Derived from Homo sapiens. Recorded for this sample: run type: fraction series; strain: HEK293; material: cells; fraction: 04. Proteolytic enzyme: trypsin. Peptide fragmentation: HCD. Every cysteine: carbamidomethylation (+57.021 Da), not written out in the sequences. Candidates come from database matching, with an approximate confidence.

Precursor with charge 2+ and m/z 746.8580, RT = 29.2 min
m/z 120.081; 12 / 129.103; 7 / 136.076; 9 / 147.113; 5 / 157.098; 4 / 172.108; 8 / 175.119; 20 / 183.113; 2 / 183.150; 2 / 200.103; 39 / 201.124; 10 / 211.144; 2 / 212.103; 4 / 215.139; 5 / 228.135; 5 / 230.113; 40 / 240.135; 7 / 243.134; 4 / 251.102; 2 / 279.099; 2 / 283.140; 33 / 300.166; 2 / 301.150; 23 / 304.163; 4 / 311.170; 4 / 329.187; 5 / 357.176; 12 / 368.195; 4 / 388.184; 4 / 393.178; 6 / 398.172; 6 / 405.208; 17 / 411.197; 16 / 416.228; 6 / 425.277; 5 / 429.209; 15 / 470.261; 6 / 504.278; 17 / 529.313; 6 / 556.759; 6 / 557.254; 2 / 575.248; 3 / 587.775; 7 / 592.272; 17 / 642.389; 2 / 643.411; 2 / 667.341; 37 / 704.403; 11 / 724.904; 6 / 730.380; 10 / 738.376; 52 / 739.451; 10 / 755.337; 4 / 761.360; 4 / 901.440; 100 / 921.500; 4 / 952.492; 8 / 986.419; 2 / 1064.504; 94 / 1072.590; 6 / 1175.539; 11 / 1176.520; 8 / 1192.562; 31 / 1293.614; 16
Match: (carb)-GVTQYYAYVTER [99%]
Mods: carbamylation on the N-terminus | Intensity explained: 77% | Bonds covered: 10 of 11 | Source protein: Probable ATP-dependent RNA helicase DDX6 (DDX6, P26196) | Protein positions: 308-319 | Neutral mass: 1491.701 Da
Explained peaks: [(901.440, "y7"), (1064.504, "y8"), (738.376, "y6"), (230.113, "int TQ"), (200.103, "b2"), (667.341, "y5"), (283.140, "b3-H2O"), (1192.562, "y9"), (301.150, "b3"), (175.119, "y1"), (592.272, "b5"), (405.208, "y3"), (504.278, "y4"), (1293.614, "y10"), (411.197, "b4-H2O"), (429.209, "b4"), (1175.539, "y9-NH3"), (201.124, "int VT"), (136.076, "imm(Y)"), (172.108, "a2"), (587.775, "y9-H2O²⁺"), (393.178, "int TQY"), (398.172, "int YYA"), (388.184, "y3-NH3"), (304.163, "y2"), (755.337, "b6"), (212.103, "int TQ-H2O"), (575.248, "b5-NH3"), (183.113, "int VT-H2O")]